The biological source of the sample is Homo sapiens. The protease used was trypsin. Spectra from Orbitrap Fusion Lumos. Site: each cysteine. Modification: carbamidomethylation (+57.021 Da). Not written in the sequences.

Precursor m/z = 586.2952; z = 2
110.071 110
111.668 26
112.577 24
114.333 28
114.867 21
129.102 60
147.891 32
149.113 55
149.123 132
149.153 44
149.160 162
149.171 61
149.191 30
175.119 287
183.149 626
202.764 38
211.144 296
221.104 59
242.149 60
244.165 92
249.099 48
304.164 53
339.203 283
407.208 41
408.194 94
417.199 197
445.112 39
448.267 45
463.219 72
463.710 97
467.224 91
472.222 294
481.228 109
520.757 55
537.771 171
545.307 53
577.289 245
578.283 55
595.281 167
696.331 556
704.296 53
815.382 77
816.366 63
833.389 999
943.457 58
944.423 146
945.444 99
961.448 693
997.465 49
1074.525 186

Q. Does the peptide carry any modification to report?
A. Modifications to report: none.

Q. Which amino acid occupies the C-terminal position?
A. That is arginine (R).

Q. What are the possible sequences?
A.
1. PLQHTQYER (confidence 99%)

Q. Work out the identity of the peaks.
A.
  175.119 y1 +R
  304.164 y2 +E
  467.224 y3 +Y
  595.281 y4 +Q
  696.331 y5 +T
  833.389 y6 +H
  417.199 y6++
  961.448 y7 +Q
  481.228 y7++
  1074.525 y8 +L
  537.771 y8++
  211.144 b2 +PL
  339.203 b3 +Q
  997.465 b8
  815.382 y6-H2O
  816.366 y6-NH3
  408.194 y6-H2O++
  944.423 y7-NH3
  472.222 y7-H2O++
  183.149 a2
  577.289 prec-H2O++
  242.149 int. LQ
  110.071 Imm-H

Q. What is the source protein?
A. Dolichyl-diphosphooligosaccharide--protein glycosyltransferase 48 kDa subunit (DDOST, P39656), residues 412 to 420.

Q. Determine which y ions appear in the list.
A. y1, y2, y3, y4, y5, y6, y7 and y8.